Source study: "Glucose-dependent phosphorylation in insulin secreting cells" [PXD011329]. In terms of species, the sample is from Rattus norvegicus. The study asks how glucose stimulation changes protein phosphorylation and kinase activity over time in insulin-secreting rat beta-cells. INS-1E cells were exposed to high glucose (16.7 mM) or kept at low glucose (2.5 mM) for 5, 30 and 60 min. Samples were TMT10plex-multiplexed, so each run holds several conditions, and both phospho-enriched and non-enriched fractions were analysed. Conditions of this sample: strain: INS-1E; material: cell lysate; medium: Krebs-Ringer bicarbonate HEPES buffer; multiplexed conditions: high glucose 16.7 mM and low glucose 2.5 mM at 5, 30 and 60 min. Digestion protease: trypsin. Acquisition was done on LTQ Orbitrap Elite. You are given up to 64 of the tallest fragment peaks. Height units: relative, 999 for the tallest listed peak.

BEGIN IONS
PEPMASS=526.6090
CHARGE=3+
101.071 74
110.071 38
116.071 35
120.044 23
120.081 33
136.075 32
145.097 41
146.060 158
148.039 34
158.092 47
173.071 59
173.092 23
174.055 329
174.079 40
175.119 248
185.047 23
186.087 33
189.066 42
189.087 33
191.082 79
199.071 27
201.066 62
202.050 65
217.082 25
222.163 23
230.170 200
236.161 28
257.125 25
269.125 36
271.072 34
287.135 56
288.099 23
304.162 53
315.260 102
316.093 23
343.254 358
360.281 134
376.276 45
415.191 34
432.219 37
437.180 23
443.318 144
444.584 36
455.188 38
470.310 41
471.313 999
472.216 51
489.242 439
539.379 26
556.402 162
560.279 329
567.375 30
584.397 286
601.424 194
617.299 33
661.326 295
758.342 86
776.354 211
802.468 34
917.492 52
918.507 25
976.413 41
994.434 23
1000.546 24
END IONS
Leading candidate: [+229.1629]-LQIW[+31.9898]DTAGQER [more likely than not, 80%]
Measured neutral mass: 1576.805 Da
Peak identities: imm. Q = 101.07, int(TA-CO) = 145.10, y1-NH3 = 158.09, int(TA) = 173.09, y1 = 175.12, int(GQ) = 186.09, int(DT-CO) = 189.09, int(DT-H2O) = 199.07, int(DT) = 217.08, tag ion = 230.17, int(AGQ) = 257.13, y2-NH3 = 287.14, y2 = 304.16, a1 = 315.26, b1 = 343.25, y3-NH3 = 415.19, y3 = 432.22, a2 = 443.32, b2 = 471.31, y4-NH3 = 472.22, y4 = 489.24, a3 = 556.40, y5 = 560.28, b3-NH3 = 567.38, b3 = 584.40, y6 = 661.33, y7-H2O = 758.34, y7 = 776.35, b4 = 802.47, b5 = 917.49, y8-H2O = 976.41